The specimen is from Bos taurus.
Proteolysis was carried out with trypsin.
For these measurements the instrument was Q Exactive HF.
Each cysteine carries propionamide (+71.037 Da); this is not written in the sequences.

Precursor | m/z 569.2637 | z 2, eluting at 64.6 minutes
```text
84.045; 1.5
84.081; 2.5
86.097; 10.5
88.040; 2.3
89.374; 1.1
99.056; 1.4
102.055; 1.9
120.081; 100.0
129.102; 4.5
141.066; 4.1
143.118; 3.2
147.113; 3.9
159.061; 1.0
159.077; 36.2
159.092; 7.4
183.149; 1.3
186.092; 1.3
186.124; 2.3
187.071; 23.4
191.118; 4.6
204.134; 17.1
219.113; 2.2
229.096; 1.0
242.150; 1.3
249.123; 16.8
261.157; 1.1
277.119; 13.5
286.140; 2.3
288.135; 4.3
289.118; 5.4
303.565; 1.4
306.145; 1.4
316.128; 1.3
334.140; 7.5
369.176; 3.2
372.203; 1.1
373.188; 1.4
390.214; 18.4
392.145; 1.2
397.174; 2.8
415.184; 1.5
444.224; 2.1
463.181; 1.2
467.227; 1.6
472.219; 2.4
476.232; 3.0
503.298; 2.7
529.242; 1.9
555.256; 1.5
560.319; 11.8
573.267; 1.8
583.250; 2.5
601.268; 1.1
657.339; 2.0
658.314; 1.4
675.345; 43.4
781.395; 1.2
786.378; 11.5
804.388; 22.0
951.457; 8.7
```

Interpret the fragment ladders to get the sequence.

For the precursor at m/z 569.2637 in charge state 2+, the neutral mass is 1136.513 Da.

Beginning at water plus a proton (19.018), read the y ions from the C-terminus:
y1 147.113: +128.095 = K
y2 204.134: +57.021 = G
y3 390.214: +186.080 = W
y4 503.298: +113.084 = L/I
y5 560.319: +57.021 = G
y6 675.345: +115.026 = a gap consistent with D
y7 804.388: +129.043 = E
y8 951.457: +147.069 = F
MH+ - last y ion: 186.06 = maybe W, or A + D, or E + G; order not shown

b-ion series, N-terminus onward, starting at 1.007 (a proton):
b 187.071: +186.064 = maybe W, or A + D, or E + G; order not shown
b 334.140: +147.069 = F
b 463.181: +129.041 = E

Reading, N- to C-terminus: (186.064 Da)FE(115.026 Da)GLWGK (unresolved stretches are given as masses). L is written for L/I.

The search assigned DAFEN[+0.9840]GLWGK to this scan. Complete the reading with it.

- DA: calculated 186.064, observed 186.064
- N[+0.9840]: calculated 115.027, observed 115.026
Peptide mass: 1136.514 Da (calculated).

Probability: 99%
Peak identities:
ion	m/z
imm. E-H2O	84.05
imm. K-NH3	84.08
imm. L/I	86.10
a1	88.04
imm. E	102.06
imm. F	120.08
y1-H2O	129.10
y1	147.11
a2	159.08
imm. W	159.09
y2-H2O	186.12
b2	187.07
internal AF-CO	191.12
y2	204.13
internal AF	219.11
internal FE-CO	249.12
internal FE	277.12
internal N[+0.9840]GL	286.14
a3	306.15
b3-H2O	316.13
b3	334.14
y3-H2O	372.20
y3-NH3	373.19
y3	390.21
internal FEN[+0.9840]	392.15
internal EN[+0.9840]GL	415.18
b4	463.18
y8-H2O^2	467.23
internal N[+0.9840]GLW	472.22
y8^2	476.23
y4	503.30
y5	560.32
y6-NH3	658.31
y6	675.35
y7-H2O	786.38
y7	804.39
y8	951.46